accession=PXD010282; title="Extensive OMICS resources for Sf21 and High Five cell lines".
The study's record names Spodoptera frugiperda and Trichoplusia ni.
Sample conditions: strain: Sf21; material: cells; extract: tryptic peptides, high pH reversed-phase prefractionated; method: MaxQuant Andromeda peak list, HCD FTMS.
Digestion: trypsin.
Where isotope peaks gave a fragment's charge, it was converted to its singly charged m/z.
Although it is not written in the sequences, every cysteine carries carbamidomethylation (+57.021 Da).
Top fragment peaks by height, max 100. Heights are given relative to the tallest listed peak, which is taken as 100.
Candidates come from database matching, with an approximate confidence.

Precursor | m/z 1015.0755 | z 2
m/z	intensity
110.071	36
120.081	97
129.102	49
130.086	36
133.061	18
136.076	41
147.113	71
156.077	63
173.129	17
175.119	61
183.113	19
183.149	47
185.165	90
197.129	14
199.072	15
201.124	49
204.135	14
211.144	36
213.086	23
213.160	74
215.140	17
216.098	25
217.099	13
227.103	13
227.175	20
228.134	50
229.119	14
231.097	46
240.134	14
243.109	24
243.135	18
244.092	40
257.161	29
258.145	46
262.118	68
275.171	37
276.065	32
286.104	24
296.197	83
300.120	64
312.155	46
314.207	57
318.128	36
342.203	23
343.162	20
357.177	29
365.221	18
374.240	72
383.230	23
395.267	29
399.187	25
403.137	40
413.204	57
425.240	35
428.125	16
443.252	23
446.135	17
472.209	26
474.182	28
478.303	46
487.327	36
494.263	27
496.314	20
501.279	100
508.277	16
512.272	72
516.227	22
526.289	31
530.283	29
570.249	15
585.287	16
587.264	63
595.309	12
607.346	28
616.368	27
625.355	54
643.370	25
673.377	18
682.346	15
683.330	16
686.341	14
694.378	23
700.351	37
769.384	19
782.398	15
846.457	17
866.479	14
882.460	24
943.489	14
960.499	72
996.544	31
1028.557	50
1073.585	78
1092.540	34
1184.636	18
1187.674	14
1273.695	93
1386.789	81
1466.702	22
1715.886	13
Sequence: IVTESILSILNTEEIVQK - firm, 99%
Modified residues: none; Formula: C90H157N21O31; Calculated mass: 2028.1354 Da; Error: +0.5 ppm; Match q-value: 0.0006; Protein: Peroxisomal biogenesis factor 3 (LOC118277924, A0A9R0DGT5); Residues: 75-92; Protein's organism: Spodoptera frugiperda
Marked peaks:
mz,ion
147.113,y1 +K
275.171,y2 +Q
374.240,y3 +V
487.327,y4 +I
616.368,y5 +E
846.457,y7 +TE
960.499,y8 +N
1073.585,y9 +L
1273.695,y11 +SI
1386.789,y12 +L
213.160,b2 +IV
314.207,b3 +T
443.252,b4 +E
530.283,b5 +S
643.370,b6 +I
129.102,y1-H2O
130.086,y1-NH3
257.161,y2-H2O
258.145,y2-NH3
296.197,b3-H2O
425.240,b4-H2O
512.272,b5-H2O
625.355,b6-H2O
185.165,a2
300.120,internal TES-H2O
318.128,internal TES
342.203,internal EIV
474.182,internal NTEE